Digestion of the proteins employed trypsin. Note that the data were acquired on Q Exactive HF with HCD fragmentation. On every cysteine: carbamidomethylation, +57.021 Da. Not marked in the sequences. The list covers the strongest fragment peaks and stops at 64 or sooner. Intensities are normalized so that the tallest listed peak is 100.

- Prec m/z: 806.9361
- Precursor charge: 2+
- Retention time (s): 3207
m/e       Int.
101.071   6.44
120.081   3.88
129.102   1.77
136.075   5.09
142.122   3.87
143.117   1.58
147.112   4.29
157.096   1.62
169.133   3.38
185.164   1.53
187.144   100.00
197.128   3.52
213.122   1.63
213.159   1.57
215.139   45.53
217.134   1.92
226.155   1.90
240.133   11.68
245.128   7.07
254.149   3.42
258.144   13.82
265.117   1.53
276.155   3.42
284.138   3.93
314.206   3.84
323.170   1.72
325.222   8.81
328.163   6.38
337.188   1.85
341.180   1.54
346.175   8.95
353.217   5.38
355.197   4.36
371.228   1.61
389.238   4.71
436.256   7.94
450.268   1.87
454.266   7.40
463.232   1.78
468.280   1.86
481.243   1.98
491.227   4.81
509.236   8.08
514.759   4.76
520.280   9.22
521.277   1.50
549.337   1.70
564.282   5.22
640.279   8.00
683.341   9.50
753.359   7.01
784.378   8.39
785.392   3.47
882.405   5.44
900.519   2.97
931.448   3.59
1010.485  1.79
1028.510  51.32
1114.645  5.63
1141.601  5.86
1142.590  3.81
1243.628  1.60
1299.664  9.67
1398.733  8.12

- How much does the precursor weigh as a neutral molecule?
  (m/z − 1.00728) × 2 = 1611.858 Da.

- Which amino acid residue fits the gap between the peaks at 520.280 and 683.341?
  The residue matching the gap of 163.061 is tyrosine (Y), residue mass 163.063.

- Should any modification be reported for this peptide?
  None to report.

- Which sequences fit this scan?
  - TIVGTLPFTYMLEK [0.99]

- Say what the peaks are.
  {"imm(F)": 120.081, "y1-H2O": 129.102, "imm(Y)": 136.075, "y1": 147.112, "int VG": 157.096, "int IV-CO": 185.164, "a2": 187.144, "b2-H2O": 197.128, "int IV": 213.159, "b2": 215.139, "int PF-CO": 217.134, "int PF": 245.128, "y2-H2O": 258.144, "int TY": 265.117, "y2": 276.155, "b3": 314.206, "int PFT-H2O": 328.163, "int PFT": 346.175, "b4-H2O": 353.217, "b4": 371.228, "y3": 389.238, "b5-H2O": 454.266, "int PFTY": 509.236, "y8++": 514.759, "y4": 520.280, "int PFTYM": 640.279, "y5": 683.341, "int PFTYML": 753.359, "y8": 1028.510, "y9": 1141.601, "y11": 1299.664, "y12": 1398.733}

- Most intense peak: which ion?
  Peak at m/z 187.144, assigned a2: the first 2 residues (TI), charge 1+, minus CO.

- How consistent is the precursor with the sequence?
  The error is -0.4 ppm, given a calculated m/z of 806.9364.

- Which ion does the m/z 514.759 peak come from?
  The ion y8++ gives the peak at m/z 514.759; it corresponds to the last 8 residues (PFTYMLEK), charge 2+.